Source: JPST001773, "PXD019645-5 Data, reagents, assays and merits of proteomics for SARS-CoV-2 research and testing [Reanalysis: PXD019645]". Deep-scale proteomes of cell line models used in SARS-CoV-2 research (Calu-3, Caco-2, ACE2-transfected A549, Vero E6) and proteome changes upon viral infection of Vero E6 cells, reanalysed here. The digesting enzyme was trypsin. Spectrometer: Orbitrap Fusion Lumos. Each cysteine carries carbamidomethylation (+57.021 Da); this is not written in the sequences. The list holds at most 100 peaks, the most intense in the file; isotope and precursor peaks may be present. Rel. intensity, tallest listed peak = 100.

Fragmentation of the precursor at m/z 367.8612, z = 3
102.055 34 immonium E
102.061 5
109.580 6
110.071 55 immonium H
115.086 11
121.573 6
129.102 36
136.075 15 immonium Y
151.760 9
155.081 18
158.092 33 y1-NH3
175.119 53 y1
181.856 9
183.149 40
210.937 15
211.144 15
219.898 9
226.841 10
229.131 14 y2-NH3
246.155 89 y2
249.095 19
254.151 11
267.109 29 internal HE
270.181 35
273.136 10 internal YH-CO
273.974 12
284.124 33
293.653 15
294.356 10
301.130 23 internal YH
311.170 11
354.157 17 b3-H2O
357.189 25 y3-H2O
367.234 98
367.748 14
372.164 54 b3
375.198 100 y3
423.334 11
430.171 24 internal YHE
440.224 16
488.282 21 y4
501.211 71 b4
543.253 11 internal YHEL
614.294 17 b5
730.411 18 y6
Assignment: AYHELLEAR (confidence 0.99)
Chemical formula: C49H76N14O15 | Precursor error: +0.3 ppm | Measured neutral mass: 1100.562 Da